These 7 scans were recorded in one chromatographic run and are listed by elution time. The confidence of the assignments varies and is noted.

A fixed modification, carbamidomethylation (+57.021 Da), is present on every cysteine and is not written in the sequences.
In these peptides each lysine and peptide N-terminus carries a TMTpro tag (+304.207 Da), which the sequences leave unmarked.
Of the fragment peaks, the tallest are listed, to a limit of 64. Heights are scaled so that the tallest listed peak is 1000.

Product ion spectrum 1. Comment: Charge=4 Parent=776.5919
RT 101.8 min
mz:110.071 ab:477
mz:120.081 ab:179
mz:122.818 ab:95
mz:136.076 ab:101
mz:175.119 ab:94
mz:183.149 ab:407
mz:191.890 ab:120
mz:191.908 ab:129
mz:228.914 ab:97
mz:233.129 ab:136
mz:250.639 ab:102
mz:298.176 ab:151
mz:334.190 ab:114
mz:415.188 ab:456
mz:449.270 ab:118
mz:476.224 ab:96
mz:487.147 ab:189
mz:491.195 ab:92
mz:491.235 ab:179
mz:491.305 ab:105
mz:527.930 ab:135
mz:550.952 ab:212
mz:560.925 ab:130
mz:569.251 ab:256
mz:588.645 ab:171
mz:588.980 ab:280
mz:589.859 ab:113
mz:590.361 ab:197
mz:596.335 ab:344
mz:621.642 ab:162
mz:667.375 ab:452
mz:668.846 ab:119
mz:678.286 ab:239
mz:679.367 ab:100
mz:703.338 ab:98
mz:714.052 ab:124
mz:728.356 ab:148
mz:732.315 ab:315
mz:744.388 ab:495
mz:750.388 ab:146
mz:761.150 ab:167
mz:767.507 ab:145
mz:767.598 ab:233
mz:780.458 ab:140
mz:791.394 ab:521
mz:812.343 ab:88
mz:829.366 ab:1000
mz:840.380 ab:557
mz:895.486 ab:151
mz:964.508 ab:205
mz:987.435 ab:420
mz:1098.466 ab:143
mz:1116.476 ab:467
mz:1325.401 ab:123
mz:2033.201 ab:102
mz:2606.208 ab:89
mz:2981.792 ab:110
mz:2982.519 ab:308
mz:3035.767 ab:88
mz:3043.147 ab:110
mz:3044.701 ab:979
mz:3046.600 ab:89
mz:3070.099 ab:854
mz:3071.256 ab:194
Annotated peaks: 829.366: y6, 840.380: b12-H3PO4^2, 110.071: H immonium, 1116.476: y9, 415.188: y6^2, 667.375: b4, 987.435: y8, 596.335: b3, 732.315: y5, 569.251: y4, 964.508: b7-H3PO4, 120.081: F immonium, 895.486: b6, 1098.466: y9-H2O, 780.458: b5, 449.270: b2, 136.076: Y immonium, 175.119: y1, 812.343: y6-NH3
Peptide call: GSFALDS(ph)PHHYT(ph)PIEGTPYCFSR
How sure: moderate, 80%
Lower-ranked matches: GSFALDS(ph)PHHY(ph)TPIEGTPYCFSR - very weak, 15%
The fragments leave the site open.

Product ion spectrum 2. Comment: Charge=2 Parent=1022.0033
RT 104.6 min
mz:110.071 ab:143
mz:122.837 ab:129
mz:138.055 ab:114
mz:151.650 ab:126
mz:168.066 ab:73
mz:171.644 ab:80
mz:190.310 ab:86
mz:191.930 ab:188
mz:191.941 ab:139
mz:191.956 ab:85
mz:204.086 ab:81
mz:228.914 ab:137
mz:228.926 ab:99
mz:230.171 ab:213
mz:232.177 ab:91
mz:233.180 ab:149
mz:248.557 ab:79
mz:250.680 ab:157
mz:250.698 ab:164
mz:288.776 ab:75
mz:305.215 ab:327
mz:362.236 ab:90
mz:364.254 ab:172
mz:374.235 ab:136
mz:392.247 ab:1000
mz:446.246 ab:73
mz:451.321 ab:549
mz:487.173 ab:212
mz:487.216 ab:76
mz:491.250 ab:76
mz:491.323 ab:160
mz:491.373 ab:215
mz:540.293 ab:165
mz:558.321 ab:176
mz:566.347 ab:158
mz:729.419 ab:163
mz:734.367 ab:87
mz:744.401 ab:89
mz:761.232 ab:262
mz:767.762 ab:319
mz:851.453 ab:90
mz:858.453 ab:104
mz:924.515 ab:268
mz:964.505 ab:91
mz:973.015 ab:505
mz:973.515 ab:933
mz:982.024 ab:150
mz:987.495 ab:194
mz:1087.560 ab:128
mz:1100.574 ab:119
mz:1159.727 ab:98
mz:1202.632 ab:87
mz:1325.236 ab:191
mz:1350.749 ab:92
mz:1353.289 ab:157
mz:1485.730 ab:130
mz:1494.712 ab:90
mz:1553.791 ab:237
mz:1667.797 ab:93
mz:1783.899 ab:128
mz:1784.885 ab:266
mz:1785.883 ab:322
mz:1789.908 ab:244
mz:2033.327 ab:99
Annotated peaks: 392.247: b1, 973.515: parent-H3PO4^2 iso1, 451.321: y1, 973.015: parent-H3PO4^2, 305.215: tag ion, 1553.791: y10-H3PO4, 987.495: y5, 558.321: b3-H3PO4, 364.254: a1, 566.347: y2, 1100.574: y6, 858.453: y4, 1494.712: b10-H3PO4, 744.401: b4-H3PO4
Peptide call: SPS(ph)WTIEEYDK
How sure: strong, 90%
Lower-ranked matches: SPSWT(ph)IEEYDK - very weak, 5%
The fragments leave the site open.
Modified residues: phosphorylation on S3
Explained intensity: 40%
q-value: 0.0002

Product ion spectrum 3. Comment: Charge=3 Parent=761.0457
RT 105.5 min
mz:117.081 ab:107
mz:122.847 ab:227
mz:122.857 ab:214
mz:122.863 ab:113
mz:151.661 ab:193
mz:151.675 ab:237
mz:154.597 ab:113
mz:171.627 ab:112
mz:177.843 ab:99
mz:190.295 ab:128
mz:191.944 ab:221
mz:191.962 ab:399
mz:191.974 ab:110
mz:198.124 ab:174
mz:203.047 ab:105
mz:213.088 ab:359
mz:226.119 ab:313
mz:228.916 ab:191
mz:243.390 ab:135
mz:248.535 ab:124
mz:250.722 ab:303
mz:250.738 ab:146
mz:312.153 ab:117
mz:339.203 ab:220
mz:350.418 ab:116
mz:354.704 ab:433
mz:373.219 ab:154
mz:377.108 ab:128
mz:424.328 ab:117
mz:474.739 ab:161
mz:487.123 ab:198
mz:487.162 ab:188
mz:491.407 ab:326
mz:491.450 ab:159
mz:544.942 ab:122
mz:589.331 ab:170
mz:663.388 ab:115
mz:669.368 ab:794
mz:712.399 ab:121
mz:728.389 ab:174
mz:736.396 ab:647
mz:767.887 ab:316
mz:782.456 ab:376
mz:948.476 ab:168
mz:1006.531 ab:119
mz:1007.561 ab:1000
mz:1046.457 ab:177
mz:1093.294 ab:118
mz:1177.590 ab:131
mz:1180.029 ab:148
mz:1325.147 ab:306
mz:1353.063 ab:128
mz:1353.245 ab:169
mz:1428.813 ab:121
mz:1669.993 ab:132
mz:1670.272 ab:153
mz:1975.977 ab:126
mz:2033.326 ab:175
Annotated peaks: 1007.561: y9, 669.368: y6, 736.396: b4-H3PO4, 782.456: y7, 339.203: internal-PQL, 1046.457: b6, 728.389: parent-H3PO4^3, 589.331: b3-H3PO4, 948.476: b6-H3PO4, 373.219: y3
Peptide call: SQS(ph)FPDVEPQLPQAPTR
How sure: moderate, 75%
Lower-ranked matches: S(ph)QSFPDVEPQLPQAPTR - very weak, 15%
The fragments leave the site open.

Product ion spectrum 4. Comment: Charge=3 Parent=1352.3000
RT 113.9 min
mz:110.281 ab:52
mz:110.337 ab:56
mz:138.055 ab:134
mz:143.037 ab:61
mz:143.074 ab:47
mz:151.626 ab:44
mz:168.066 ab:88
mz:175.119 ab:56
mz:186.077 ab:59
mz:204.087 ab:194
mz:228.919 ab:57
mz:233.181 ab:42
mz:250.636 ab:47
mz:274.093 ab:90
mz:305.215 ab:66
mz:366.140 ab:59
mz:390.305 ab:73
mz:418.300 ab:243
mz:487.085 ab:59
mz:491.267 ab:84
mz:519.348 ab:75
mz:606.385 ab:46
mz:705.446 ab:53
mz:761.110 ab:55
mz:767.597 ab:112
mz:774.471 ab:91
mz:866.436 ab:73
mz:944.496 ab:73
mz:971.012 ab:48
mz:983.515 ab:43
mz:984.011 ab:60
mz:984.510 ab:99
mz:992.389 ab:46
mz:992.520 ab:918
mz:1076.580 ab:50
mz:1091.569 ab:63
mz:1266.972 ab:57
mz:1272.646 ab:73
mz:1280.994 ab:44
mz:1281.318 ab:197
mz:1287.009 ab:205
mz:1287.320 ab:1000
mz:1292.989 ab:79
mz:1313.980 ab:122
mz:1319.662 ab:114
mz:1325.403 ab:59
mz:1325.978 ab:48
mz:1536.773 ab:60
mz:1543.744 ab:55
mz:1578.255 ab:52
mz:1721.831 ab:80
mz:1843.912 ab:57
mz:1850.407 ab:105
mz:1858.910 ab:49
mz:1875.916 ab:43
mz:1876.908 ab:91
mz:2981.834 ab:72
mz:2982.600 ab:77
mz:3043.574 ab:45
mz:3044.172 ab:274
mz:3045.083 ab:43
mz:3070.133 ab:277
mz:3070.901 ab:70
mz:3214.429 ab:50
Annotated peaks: 992.520: y17^2, 418.300: b1, 984.510: y17-NH3^2 iso1, 774.471: b5-H3PO4, 519.348: b2, 390.305: a1, 866.436: y7, 305.215: tag ion, 1536.773: y13, 984.011: y17-NH3^2, 175.119: y1, 705.446: b4, 1076.580: y9, 606.385: b3, 983.515: y17-H2O^2
Peptide call: ITSVS(ph)TGNLCTEEQS(ph)PPPRPEAYPIPTQTYTR
How sure: weak, 60%
Lower-ranked matches: ITSVST(ph)GNLCTEEQS(ph)PPPRPEAYPIPTQTYTR - very weak, 15%; something unlisted - very weak, 25%
The fragments leave the site open.

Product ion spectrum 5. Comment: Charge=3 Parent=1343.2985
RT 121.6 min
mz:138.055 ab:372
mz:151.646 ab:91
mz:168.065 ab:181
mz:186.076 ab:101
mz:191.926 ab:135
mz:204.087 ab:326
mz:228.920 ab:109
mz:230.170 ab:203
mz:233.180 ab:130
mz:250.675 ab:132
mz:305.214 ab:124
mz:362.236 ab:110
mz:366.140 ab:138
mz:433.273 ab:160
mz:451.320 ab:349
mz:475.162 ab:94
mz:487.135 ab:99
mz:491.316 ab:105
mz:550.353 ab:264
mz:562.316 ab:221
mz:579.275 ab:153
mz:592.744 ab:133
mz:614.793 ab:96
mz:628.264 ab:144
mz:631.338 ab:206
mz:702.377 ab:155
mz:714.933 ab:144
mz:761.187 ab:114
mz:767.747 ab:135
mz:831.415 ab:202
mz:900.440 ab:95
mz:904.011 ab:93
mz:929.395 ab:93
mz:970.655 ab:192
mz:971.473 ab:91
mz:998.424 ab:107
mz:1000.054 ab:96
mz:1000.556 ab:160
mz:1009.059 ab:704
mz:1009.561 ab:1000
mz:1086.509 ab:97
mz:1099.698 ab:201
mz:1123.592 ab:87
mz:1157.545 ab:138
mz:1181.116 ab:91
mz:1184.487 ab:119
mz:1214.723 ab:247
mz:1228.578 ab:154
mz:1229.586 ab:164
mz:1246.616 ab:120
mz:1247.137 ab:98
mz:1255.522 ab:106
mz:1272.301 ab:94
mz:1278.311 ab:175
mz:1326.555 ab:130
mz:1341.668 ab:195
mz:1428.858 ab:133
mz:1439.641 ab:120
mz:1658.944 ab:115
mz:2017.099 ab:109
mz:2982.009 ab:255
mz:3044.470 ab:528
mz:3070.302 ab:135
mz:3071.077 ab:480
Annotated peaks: 1009.561: y12^2 iso1, 1009.059: y12^2, 451.320: y1, 550.353: y4^2, 1214.723: y5, 562.316: b3, 631.338: b4-H3PO4, 831.415: b6-H3PO4, 1099.698: y4, 970.655: y3, 1000.556: y12-H2O^2 iso1, 433.273: b2, 702.377: b5-H3PO4, 714.933: y7^2, 1428.858: y7, 1326.555: b11-H3PO4, 305.214: tag ion, 1439.641: b12-H3PO4, 1184.487: b9-H3PO4, 1658.944: y9, 362.236: b1, 2017.099: y12, 998.424: b7-H3PO4, 1255.522: b10-H3PO4, 1000.054: y12-H2O^2, 475.162: internal-MNND, 929.395: b6, 1123.592: y14^2
Peptide call: GAES(ph)AES(ph)ADAAIMNNDPNFTETIDESKK
How sure: very strong, 99%
Modified residues: phosphorylation on S4 and phosphorylation on S7
Explained intensity: 49%
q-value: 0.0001

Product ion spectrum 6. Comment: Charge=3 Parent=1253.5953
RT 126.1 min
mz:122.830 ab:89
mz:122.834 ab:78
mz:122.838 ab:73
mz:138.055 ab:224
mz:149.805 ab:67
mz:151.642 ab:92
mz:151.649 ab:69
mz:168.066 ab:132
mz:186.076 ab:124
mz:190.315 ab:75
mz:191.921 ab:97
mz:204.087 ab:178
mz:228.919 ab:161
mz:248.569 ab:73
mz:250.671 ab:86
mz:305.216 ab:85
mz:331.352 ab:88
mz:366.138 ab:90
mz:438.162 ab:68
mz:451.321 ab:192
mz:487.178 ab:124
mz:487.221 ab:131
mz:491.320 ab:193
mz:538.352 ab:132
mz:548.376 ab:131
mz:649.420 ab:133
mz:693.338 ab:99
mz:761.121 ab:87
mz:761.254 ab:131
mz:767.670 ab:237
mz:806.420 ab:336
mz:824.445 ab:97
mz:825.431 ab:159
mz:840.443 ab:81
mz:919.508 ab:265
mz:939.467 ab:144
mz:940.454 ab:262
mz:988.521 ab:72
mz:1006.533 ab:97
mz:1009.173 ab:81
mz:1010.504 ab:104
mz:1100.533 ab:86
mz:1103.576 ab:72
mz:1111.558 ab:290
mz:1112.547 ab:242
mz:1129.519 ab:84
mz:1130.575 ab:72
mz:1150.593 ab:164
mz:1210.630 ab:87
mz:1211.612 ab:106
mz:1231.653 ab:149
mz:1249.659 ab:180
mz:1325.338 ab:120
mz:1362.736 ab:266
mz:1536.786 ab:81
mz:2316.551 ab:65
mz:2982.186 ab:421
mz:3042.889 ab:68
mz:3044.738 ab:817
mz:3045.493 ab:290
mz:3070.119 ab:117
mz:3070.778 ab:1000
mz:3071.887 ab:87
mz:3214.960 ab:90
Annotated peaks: 806.420: b5, 1362.736: b11, 919.508: b6, 451.321: y1, 1249.659: b10, 1150.593: b9, 1231.653: b10-H2O, 538.352: y2, 693.338: b4, 824.445: y5, 1006.533: b7, 305.216: tag ion, 988.521: b7-H2O
Peptide call: GSDELLSGSVLSSPNSNMSGM(ox)VVT(ph)ANGNDSK
How sure: weak, 45%
Lower-ranked matches: GSDELLSGSVLSSPNSNM(ox)SGMVVT(ph)ANGNDSK - very weak, 15%; GSDELLSGSVLSS(ph)PNSNMSGM(ox)VVTANGNDSK - very weak, 10%; GSDELLSGSVLSSPNSNMS(ph)GM(ox)VVTANGNDSK - very weak, 10%; something unlisted - very weak, 20%
The fragments leave the site open.

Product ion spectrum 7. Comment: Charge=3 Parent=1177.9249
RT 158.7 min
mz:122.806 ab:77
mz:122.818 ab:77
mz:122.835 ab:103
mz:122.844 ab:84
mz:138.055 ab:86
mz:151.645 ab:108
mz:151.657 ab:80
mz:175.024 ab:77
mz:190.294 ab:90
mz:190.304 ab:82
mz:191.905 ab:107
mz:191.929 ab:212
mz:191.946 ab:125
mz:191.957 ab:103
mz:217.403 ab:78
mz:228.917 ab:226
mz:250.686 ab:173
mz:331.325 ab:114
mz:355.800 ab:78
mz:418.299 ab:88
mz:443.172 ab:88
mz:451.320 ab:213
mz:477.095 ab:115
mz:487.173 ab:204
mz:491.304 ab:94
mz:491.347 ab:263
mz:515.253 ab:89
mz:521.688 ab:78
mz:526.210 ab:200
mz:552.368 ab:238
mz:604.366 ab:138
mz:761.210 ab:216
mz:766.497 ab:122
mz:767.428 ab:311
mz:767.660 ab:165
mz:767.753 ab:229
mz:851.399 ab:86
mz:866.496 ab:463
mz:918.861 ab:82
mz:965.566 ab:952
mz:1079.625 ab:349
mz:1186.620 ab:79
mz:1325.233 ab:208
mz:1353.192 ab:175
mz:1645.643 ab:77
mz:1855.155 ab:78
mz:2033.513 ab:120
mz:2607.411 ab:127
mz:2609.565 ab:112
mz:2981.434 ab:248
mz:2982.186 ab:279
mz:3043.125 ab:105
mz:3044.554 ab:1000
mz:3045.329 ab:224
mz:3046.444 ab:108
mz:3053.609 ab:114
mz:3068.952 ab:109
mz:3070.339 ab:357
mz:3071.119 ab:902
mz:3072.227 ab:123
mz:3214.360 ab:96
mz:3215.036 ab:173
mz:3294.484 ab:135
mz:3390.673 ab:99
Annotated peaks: 965.566: b6, 866.496: b5, 1079.625: y7, 767.428: b4, 552.368: y2, 451.320: y1, 604.366: b3, 766.497: y4, 418.299: b1, 443.172: internal-PGCQ
Peptide call: LADYVVPGCQTVLS(ph)PTAS(ph)EPDTTLTK
How sure: very weak, 35%
Lower-ranked matches: LADYVVPGCQT(ph)VLS(ph)PTASEPDTTLTK - very weak, 25%; LADYVVPGCQTVLS(ph)PT(ph)ASEPDTTLTK - very weak, 15%; LADYVVPGCQTVLSPT(ph)AS(ph)EPDTTLTK - very weak, 5%; something unlisted - very weak, 20%
The fragments leave the site open.

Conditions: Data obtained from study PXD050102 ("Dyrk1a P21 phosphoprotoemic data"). Sample origin: Mus musculus. Sample conditions: material: whole brain; time: postnatal day 21; extract: phosphopeptide immunoaffinity enrichment. The protein sample was treated with trypsin for digestion. Acquired on Orbitrap Fusion with HCD.